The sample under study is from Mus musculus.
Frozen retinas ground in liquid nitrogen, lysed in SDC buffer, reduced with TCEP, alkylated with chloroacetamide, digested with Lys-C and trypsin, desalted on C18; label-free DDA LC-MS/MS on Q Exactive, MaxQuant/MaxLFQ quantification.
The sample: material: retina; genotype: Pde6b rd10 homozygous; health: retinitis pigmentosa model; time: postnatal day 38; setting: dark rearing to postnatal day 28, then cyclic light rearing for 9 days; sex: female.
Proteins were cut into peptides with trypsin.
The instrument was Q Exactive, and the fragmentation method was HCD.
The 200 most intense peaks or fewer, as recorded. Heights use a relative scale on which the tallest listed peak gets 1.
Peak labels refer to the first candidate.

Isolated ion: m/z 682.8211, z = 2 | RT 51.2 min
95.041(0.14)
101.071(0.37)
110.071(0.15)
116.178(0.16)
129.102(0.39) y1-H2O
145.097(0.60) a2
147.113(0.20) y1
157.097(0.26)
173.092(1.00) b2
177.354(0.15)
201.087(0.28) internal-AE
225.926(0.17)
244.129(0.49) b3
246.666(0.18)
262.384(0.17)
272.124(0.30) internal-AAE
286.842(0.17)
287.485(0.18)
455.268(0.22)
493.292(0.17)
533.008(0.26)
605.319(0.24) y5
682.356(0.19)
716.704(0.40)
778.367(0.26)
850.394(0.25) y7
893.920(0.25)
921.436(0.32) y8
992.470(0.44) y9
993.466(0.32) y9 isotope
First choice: TAAEAANMSEELK
P(correct): 99%
Modified residues: none
Elemental formula: C55H93N15O23S
Monoisotopic mass: 1363.6289 Da
Precursor mass error: -1.0 ppm
Explained intensity: 56%
Taxon: Mus musculus
Measured neutral mass: 1363.628 Da
Residues whose order the peaks leave open: T1-A2, N7-M8, S9-L12